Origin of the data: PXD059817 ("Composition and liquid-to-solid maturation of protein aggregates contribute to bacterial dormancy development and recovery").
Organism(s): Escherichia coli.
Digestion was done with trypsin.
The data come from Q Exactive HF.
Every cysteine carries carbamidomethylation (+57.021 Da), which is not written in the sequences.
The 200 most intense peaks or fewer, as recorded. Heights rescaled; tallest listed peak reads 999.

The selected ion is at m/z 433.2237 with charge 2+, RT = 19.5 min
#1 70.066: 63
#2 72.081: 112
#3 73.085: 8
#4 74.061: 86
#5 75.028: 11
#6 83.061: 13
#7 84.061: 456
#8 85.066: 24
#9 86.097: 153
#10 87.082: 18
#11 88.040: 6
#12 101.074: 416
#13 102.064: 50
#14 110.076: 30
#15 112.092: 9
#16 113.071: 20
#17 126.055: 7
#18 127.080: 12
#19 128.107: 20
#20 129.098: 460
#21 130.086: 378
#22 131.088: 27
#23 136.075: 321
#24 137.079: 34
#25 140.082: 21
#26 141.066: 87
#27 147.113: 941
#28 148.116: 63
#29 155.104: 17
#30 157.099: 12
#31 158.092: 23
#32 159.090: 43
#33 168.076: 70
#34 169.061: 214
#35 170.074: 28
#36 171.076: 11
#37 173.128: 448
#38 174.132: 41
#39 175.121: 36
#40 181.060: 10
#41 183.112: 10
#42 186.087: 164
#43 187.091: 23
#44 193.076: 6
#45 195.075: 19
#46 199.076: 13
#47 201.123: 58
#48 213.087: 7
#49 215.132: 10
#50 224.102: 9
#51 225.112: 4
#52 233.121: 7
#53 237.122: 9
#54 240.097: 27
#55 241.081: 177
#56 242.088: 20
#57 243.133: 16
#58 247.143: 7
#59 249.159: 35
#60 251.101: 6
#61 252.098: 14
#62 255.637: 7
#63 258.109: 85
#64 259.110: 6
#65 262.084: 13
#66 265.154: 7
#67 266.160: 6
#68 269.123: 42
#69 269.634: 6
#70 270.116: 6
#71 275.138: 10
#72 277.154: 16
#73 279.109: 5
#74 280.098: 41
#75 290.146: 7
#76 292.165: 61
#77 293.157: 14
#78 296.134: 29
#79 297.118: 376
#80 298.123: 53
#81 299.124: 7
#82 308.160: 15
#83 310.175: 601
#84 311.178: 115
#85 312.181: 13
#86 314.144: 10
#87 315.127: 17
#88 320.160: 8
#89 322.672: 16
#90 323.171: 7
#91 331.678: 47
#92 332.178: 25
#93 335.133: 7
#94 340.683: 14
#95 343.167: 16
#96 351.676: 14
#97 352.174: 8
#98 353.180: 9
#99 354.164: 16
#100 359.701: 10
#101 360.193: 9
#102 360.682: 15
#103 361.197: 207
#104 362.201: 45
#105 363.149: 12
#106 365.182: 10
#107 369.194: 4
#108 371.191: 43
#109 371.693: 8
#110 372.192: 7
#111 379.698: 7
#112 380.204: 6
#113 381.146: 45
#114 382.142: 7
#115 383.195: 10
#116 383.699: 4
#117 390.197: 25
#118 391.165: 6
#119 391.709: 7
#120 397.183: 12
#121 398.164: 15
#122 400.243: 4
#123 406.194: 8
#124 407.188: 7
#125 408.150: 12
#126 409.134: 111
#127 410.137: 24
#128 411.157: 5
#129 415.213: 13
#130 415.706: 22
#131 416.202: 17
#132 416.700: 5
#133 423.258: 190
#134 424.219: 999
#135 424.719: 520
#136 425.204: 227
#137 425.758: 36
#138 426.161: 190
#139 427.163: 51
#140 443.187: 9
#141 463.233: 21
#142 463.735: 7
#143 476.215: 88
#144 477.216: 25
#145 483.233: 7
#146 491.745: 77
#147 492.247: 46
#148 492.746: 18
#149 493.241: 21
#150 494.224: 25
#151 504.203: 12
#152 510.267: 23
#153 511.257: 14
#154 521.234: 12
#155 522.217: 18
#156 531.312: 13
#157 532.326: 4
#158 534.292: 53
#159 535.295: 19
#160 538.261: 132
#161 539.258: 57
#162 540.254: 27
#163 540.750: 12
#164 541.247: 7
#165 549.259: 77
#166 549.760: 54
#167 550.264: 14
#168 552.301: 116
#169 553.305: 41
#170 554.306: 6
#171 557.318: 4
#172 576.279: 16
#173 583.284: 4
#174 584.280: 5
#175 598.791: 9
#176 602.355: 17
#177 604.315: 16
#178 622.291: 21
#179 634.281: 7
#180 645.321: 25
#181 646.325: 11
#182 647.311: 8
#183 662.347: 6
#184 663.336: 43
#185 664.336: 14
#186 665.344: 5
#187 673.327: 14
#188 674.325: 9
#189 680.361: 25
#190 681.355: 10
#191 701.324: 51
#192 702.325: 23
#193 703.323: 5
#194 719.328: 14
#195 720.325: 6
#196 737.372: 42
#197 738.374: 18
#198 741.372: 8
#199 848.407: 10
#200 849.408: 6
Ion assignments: y1 +K 147.113; y2 +Y 310.175; y3 +L 423.258; y4 +E 552.301; y5 +Q 680.361; y5^2 340.683; y6^2 +G 369.194; b2 +QG 186.087; b3 +Q 314.144; b4 +E 443.187; b6 +LY 719.328; y1-NH3 130.086; y2-H2O 292.165; y4-H2O 534.292; y5-H2O 662.347; y5-NH3 663.336; y5-H2O^2 331.678; y6-H2O^2 360.193; y6-NH3^2 360.682; b2-H2O 168.076; b2-NH3 169.061; b3-H2O 296.134; b3-NH3 297.118; b4-NH3 426.161; b5-H2O 538.261; b6-H2O 701.324; a2 158.092; precursor-H2O^2 424.219; QE-H2O internal 240.097; EL internal 243.133; LY-CO internal 249.159; QE internal 258.109; LY internal 277.154; GQE internal 315.127; QEL-H2O internal 353.180; QEL internal 371.191; ELY internal 406.194; imm(L/I) 86.097; imm(Y) 136.075; y1-NH3 13C 131.088; imm(Y) 13C 137.079; y1 13C 148.116; b2 13C 187.091; QE internal 13C 259.110; b3-NH3 13C 298.123; b3-NH3 13C2 299.124; y2 13C 311.178; y2 13C2 312.181; y5-H2O^2 13C 332.178; QEL internal 13C 372.192; precursor-H2O^2 13C 424.719; b4-NH3 13C 427.163; y4-H2O 13C 535.295; y4 13C 553.305; y4 13C2 554.306; y5-NH3 13C 664.336; y5-NH3 13C2 665.344; b6-H2O 13C 702.325; b6-H2O 13C2 703.323
Interpretation: QGQELYK 99%
Modified residues: none; Molecular formula: C38H60N10O13; Precursor mass error: -1.5 ppm; Share of listed intensity explained: 56%; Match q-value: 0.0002; Taxon: Escherichia coli; Precursor neutral mass: 864.433 Da; Residues whose order the peaks leave open: none